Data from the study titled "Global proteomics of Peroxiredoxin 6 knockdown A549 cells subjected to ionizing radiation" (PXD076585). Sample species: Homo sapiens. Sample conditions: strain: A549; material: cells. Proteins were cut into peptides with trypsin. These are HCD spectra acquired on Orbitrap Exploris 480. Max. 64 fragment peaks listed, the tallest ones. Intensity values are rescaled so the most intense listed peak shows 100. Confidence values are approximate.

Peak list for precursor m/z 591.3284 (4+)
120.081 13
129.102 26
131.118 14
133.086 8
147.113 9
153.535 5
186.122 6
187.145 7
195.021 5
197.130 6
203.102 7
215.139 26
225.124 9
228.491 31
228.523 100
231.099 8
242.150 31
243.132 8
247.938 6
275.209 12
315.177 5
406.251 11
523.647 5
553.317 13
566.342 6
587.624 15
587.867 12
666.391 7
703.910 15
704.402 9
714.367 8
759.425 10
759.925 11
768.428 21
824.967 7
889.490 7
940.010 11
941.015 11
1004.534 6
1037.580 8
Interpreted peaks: 242.150 b2, 129.102 y1-H2O, 768.428 y12++, 703.910 y11++, 120.081 imm F, 553.317 y4, 275.209 y2, 406.251 y3, 759.925 y12-NH3++, 940.010 y15++, 759.425 y12-H2O++, 147.113 y1, 225.124 b2-NH3, 714.367 b6, 1037.580 y8, 889.490 y14++, 666.391 y5, 824.967 y13++, 1004.534 y16++
Leading candidate: LQLETEIEALK(+57.02)EELLFMKK
Assignment confidence: 65%
Precursor neutral mass: 2361.284 Da